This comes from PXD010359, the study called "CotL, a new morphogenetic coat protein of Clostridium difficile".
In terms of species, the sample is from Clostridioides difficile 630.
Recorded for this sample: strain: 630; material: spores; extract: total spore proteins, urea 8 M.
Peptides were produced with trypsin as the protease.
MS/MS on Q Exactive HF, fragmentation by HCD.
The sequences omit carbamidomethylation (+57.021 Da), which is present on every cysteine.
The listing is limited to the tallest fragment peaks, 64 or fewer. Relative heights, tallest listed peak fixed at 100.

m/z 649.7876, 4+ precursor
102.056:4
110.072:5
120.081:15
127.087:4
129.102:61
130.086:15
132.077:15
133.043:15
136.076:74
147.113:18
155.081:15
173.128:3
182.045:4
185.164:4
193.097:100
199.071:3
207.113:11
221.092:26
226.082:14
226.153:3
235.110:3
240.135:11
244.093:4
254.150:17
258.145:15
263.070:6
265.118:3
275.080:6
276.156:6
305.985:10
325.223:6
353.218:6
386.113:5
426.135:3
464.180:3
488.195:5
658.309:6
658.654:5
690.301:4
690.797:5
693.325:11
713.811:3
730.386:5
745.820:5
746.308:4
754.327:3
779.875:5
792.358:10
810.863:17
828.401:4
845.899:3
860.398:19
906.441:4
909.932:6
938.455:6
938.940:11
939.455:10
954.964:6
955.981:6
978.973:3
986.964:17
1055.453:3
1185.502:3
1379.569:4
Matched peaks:
m/z 147.113: y1 +K
m/z 276.156: y2 +E
m/z 693.325: y5 +CEK
m/z 1185.502: y9
m/z 1379.569: y11 +GH
m/z 690.301: y11²⁺
m/z 754.327: y12²⁺ +Q
m/z 810.863: y13²⁺ +L
m/z 860.398: y14²⁺ +V
m/z 909.932: y15²⁺ +V
m/z 938.455: y16²⁺ +G
m/z 986.964: y17²⁺ +P
m/z 658.309: y17³⁺
m/z 221.092: b2 +GY
m/z 464.180: b4 +EN
m/z 129.102: y1-H2O
m/z 130.086: y1-NH3
m/z 258.145: y2-H2O
m/z 745.820: y12-NH3²⁺
m/z 828.401: y14-CH4SO²⁺
m/z 906.441: y16-CH4SO²⁺
m/z 954.964: y17-CH4SO²⁺
m/z 193.097: a2
m/z 127.087: int. PG-CO
m/z 155.081: int. PG
m/z 226.082: int. EN-H2O
m/z 244.093: int. EN
m/z 254.150: int. PGV
m/z 263.070: int. DM[Oxidation]
m/z 275.080: int. NC
m/z 353.218: int. PGVV
m/z 102.056: immonium E
m/z 110.072: immonium H
m/z 133.043: immonium C(cam)
m/z 136.076: immonium Y
m/z 690.797: y11²⁺+i
Top candidate: GYENCPGVVLQGHMDM[Oxidation]VCEKEK
Match confidence: likely, 65%
Also possible: GYENCPGVVLQGHM[Oxidation]DMVCEKEK [long shot, 35%]
Localization is not certain.
Protein's organism: Clostridioides difficile
Neutral mass: 2595.121 Da